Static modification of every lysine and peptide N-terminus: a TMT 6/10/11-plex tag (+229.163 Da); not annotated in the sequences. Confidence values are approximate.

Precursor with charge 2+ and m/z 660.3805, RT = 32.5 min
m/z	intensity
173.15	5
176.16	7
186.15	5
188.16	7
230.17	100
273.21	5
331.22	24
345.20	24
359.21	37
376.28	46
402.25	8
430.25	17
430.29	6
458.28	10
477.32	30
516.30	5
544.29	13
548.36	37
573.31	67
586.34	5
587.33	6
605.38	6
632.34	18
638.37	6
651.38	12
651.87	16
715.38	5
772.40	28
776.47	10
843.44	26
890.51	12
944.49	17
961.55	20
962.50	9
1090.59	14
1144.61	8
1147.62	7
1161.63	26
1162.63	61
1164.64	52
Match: DLQESAAK - 80%
Measured neutral mass: 1318.746 Da
Assigned peaks:
| m/z | ion |
|---|---|
| 230.17 | whole tag |
| 376.28 | y1 |
| 345.20 | b1 |
| 944.49 | b7 |
| 651.87 | precursor-NH3^2 |
| 651.38 | precursor-H2O^2 |
| 458.28 | b2 |
| 605.38 | y4 |
| 430.29 | a2 |
| 715.38 | b4 |
| 586.34 | b3 |
Likely also present: EANDIATK (2+), giving b2 430.25, y2 477.32, b3 544.29, y3 548.36, b5 772.40, y5 776.47, b6 843.44, y6 890.51, y7 961.55

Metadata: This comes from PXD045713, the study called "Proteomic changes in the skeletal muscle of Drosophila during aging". The sample comes from Drosophila melanogaster. Conditions of this sample: run type: fraction series; strain: w1118; material: thorax (skeletal muscle), male; mixed conditions: age 1 week and 8 weeks; fraction: 5. enzyme=trypsin. Peptides were fragmented with HCD and the spectra were recorded on Orbitrap Fusion.